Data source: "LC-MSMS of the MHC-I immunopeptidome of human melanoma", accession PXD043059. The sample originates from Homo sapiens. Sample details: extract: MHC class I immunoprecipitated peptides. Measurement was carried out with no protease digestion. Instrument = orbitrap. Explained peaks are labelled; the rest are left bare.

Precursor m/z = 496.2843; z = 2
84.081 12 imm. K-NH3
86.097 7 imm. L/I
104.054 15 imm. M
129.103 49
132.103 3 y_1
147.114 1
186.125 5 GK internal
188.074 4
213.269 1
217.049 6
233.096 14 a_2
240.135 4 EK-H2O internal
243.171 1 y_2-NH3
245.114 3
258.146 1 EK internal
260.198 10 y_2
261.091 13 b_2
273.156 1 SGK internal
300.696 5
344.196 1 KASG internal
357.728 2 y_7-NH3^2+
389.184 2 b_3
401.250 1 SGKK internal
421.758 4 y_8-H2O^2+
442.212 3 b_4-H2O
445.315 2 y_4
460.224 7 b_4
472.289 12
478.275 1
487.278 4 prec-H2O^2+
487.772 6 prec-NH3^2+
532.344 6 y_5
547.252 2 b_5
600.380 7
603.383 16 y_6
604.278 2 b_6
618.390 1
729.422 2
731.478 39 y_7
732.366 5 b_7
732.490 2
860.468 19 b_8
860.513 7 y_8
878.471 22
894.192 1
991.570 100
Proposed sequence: MEKASGKKI (prob. 0.99)
Calculated mass: 990.5532 Da | Mass error: +0.9 ppm | Share of listed intensity explained: 50% | Backbone bonds with an ion: 8 of 8 | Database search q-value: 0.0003 | Protein's organism: Homo sapiens | Neutral mass: 990.554 Da